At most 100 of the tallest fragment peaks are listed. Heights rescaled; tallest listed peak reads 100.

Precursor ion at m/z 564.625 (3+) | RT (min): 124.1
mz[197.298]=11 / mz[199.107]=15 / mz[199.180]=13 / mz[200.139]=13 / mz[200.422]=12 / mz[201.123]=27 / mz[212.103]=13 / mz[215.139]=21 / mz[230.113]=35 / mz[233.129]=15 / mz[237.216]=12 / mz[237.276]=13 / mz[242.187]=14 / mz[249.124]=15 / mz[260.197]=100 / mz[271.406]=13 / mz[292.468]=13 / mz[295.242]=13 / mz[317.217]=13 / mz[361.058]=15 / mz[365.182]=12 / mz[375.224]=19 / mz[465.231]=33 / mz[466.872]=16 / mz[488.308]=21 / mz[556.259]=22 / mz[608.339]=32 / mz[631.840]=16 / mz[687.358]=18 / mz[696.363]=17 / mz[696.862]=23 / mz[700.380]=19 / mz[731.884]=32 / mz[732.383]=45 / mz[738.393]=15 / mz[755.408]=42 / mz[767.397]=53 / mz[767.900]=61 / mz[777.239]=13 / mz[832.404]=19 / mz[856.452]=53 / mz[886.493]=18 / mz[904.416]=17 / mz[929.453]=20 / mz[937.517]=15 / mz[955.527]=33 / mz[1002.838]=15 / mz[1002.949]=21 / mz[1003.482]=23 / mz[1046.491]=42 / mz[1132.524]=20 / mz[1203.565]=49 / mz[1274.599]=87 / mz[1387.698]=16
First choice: SAAAELNREFDLDLK (prob. 0.99)
Elemental formula: C73H118N20O26 | Intensity explained: 34% | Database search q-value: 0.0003 | From protein: magnesium chelatase (bchH-1, Q8KB39) | Protein positions: 18-32 | Species: Chlorobaculum tepidum | Observed mass: 1690.853 Da | Residues whose order the peaks leave open: S1-A2, L6-D11, L14-K15
Fragment assignments: y2 260.197, y13(2+) iso1 767.900, y13(2+) 767.397, y12(2+) iso1 732.383, b3 230.113, y12(2+) 731.884, y11(2+) iso1 696.862, y4 488.308, y3 375.224, y11-H2O(2+) 687.358, y11(2+) 696.363, y10(2+) 631.840, y2-H2O 242.187, b3-H2O 212.103

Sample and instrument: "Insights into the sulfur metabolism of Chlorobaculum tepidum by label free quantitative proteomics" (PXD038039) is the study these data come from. Taxonomy: Chlorobaculum tepidum TLS. The sample: material: whole cell lysate; time: 40 hours post incubation. Proteins were subjected to digestion with trypsin. These are HCD spectra.